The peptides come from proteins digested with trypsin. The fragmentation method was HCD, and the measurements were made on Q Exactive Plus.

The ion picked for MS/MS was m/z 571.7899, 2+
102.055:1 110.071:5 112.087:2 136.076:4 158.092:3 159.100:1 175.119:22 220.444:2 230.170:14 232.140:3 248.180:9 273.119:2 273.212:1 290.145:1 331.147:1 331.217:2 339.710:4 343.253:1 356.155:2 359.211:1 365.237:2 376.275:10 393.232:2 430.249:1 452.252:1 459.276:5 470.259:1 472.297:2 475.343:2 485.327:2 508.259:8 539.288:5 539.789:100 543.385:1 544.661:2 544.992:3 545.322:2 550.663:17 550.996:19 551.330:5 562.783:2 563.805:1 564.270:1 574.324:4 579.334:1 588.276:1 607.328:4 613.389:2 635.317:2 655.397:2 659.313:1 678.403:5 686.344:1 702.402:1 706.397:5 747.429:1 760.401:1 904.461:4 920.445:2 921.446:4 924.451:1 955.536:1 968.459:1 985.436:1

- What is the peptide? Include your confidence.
  - [+229.1629]-YDVVM[+15.9949]DR (confident)

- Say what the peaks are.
  112.087 Imm-R-NH3, 136.076 Imm-Y, 158.092 y1-NH3, 175.119 y1, 230.170 tag ion, 273.119 y2-NH3, 290.145 y2, 365.237 a1, 393.232 b1, 508.259 b2, 539.789 p-CH4SO²⁺, 562.783 p-H2O²⁺, 579.334 a3, 607.328 b3, 635.317 y5, 678.403 a4, 686.344 y6-CH4SO, 706.397 b4, 904.461 b6-CH4SO, 968.459 b6

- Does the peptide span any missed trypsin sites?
  None were missed.

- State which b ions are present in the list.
  b1, b2, b3, b4 and b6.

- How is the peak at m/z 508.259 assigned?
  m/z: 508.259 | Ion: b2 | Description: the first 2 residues (YD), charge 1+